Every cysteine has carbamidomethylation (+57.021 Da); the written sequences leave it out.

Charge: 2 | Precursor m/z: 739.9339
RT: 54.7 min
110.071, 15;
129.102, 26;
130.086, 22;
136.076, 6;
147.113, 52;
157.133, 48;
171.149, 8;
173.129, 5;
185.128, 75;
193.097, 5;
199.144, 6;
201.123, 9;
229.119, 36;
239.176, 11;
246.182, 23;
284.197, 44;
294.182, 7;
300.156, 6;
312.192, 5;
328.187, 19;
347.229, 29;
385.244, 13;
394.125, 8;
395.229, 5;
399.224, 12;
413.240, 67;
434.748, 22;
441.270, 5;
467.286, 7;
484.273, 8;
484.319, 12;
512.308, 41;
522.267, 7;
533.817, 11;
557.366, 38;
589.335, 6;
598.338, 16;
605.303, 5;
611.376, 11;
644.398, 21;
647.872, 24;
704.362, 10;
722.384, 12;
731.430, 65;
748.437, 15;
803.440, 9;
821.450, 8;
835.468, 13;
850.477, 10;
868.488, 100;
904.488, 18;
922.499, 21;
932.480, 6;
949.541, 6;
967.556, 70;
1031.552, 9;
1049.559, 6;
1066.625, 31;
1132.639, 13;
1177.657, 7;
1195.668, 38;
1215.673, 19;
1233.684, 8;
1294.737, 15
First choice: ALVEVVHSSPITVK, 99%
Modified residues: none
Molecular formula: C67H115N17O20
Theoretical neutral mass: 1477.8504 Da
Matched intensity: 90%
Cleavages seen: 11 of 13
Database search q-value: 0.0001
Species: Dehalobacter restrictus
Precursor neutral mass: 1477.853 Da
Fragment matches: 147.113 = y1, 246.182 = y2, 347.229 = y3, 557.366 = y5, 644.398 = y6, 731.430 = y7, 868.488 = y8, 434.748 = y8^2, 967.556 = y9, 1066.625 = y10, 533.817 = y10^2, 1195.668 = y11, 598.338 = y11^2, 1294.737 = y12, 647.872 = y12^2, 185.128 = b2, 284.197 = b3, 413.240 = b4, 512.308 = b5, 611.376 = b6, 748.437 = b7, 835.468 = b8, 922.499 = b9, 1132.639 = b11, 1233.684 = b12, 129.102 = y1-H2O, 130.086 = y1-NH3, 850.477 = y8-H2O, 949.541 = y9-H2O, 1177.657 = y11-H2O, 589.335 = y11-H2O^2, 395.229 = b4-H2O, 904.488 = b9-H2O, 1215.673 = b12-H2O, 157.133 = a2, 385.244 = a4, 171.149 = int(VV-CO), 173.129 = int(TV-CO), 199.144 = int(VV), 201.123 = int(TV), 229.119 = int(VE), 294.182 = int(PIT-H2O), 312.192 = int(PIT), 328.187 = int(VEV), 399.224 = int(SPIT), 441.270 = int(LVEV), 110.071 = imm H

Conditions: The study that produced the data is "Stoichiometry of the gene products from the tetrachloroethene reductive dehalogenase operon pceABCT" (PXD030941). Sample organism: Dehalobacter restrictus. The proteins had been digested by trypsin. Instrument used: Orbitrap Exploris 480. Fragmentation used: HCD.